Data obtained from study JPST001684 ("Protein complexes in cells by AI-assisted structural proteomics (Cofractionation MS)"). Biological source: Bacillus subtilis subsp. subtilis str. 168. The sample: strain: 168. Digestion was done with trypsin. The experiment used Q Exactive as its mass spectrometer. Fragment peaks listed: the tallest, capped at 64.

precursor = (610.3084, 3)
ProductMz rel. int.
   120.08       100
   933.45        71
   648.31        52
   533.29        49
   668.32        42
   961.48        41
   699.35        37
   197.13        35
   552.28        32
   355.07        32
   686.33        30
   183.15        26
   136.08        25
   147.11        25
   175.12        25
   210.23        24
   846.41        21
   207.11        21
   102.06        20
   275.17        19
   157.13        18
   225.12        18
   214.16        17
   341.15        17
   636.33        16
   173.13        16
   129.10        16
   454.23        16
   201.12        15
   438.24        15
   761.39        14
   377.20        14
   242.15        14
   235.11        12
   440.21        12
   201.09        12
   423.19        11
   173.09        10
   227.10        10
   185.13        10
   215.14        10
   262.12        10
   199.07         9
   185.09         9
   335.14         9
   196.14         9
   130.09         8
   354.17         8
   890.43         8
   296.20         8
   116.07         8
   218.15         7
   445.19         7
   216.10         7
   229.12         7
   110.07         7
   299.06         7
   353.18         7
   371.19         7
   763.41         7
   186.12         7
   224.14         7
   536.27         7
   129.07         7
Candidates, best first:
1. QIESLDPLSFFNYGAK (confident, 99%)
Mods: none | Chemical formula: C85H125N19O26 | Calculated mass: 1827.9043 Da | Error: -0.5 ppm | Share of listed intensity explained: 54% | Bonds covered: 11 of 15 | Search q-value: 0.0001 | Precursor neutral mass: 1827.903 Da | Residues whose order the peaks leave open: Q1-I2, S4-D6, P7-L8
Labelled peaks:
ion	m/z
imm F	120.08
y8	933.45
b6-H2O	668.32
y6	699.35
y5	552.28
b6	686.33
imm Y	136.08
y1	147.11
y7	846.41
SF-CO internal	207.11
imm E	102.06
y3	275.17
b2-NH3	225.12
a2	214.16
y1-H2O	129.10
y2-NH3	201.12
y4	438.24
b2	242.15
SF internal	235.11
b4-H2O	440.21
FN internal	262.12
NYG internal	335.14
y1-NH3	130.09
b3-NH3	354.17
y2	218.15
ESLD internal	445.19
LD internal	229.12
b3-H2O	353.18
b3	371.19
b2-H2O	224.14
GA internal	129.07